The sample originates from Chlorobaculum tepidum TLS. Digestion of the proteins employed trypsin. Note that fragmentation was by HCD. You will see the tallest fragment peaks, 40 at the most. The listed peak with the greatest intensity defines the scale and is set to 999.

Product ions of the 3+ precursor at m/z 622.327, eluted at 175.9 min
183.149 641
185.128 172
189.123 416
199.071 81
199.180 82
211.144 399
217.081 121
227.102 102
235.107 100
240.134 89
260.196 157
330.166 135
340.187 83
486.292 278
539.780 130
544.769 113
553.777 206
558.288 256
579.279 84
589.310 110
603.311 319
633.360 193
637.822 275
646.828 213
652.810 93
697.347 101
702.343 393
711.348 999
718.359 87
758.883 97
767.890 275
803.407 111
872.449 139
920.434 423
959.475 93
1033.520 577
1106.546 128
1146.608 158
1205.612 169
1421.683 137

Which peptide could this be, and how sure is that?
RTKEELDSFVSELAALG (prob. 99%)

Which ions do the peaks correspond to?
185.128 (int LA), 189.123 (y2+), 199.071 (int SE-H2O), 217.081 (int SE), 235.107 (int SF), 330.166 (int SEL), 544.769 (b9-H2O++), 553.777 (b9++), 603.311 (b10++), 637.822 (b11-H2O++), 646.828 (b11++), 702.343 (b12-H2O++), 711.348 (b12++), 758.883 (b13-H2O++), 767.890 (b13++), 803.407 (b14++), 872.449 (b7+), 959.475 (b8+), 1106.546 (b9+), 1205.612 (b10+), 1421.683 (b12+)

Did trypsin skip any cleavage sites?
The missed-cleavage count is 2, with no cut after R1 and K3.

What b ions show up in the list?
b7, b8, b9, b10, b11, b12, b13 and b14.

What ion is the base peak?
You are looking at b12++ at m/z 711.348, which corresponds to the first 12 residues (RTKEELDSFVSE), charge 2+.

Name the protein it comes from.
Probable glycine dehydrogenase (decarboxylating) subunit 1 (gcvPA, Q8KC05), residues 428 to 444.